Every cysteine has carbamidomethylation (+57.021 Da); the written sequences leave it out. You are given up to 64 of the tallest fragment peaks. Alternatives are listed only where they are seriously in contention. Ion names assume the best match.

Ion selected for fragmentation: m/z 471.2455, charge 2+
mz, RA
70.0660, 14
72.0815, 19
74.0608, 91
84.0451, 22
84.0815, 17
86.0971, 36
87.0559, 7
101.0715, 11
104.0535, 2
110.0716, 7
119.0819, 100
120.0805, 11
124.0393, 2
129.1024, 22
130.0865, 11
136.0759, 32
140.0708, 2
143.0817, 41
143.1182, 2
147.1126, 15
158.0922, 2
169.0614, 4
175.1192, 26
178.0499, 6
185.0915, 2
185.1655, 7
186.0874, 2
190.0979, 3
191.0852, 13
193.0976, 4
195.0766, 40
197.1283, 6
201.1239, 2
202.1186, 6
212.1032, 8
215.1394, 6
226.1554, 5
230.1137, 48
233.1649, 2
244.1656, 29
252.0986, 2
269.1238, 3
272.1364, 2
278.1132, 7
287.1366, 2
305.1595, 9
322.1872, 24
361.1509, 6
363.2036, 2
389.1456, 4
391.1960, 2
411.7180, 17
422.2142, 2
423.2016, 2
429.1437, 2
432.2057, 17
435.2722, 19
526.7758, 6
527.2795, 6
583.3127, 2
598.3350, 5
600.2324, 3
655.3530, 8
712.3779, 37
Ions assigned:
175.1192: y1 +R
322.1872: y2 +F
435.2722: y3 +I
598.3350: y4 +Y
655.3530: y5 +G
712.3779: y6 +G
230.1137: b2 +TQ
287.1366: b3 +G
158.0922: y1-NH3
305.1595: y2-NH3
212.1032: b2-H2O
269.1238: b3-H2O
74.0608: a1
202.1186: a2
186.0874: int QG
278.1132: int GGY
391.1960: int GGYI
84.0451: Imm-Q-NH3
86.0971: Imm-L/I
101.0715: Imm-Q
120.0805: Imm-F
136.0759: Imm-Y
Assignment: TQGGYIFR
Probability: 0.99
Modified residues: none
Error: -0.2 ppm
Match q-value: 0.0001
From protein: Outer membrane protein assembly factor BamA (bamA, O25369)
Location: 740-747
Species: Helicobacter pylori
Measured neutral mass: 940.476 Da

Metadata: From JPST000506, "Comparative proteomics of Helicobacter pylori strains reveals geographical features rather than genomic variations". The study profiles the whole proteomes of 7 Helicobacter pylori strains by LC-MS/MS. It searches the data against a non-redundant tryptic peptide database built from 52 sequenced H. pylori genomes, so that strains without a sequenced genome can also be analysed. Strains are clustered by proteome profile and compared with genome-based clustering, and phosphorylation sites are identified. Sample details: organism: Helicobacter pylori. Peptides were generated by digestion with trypsin.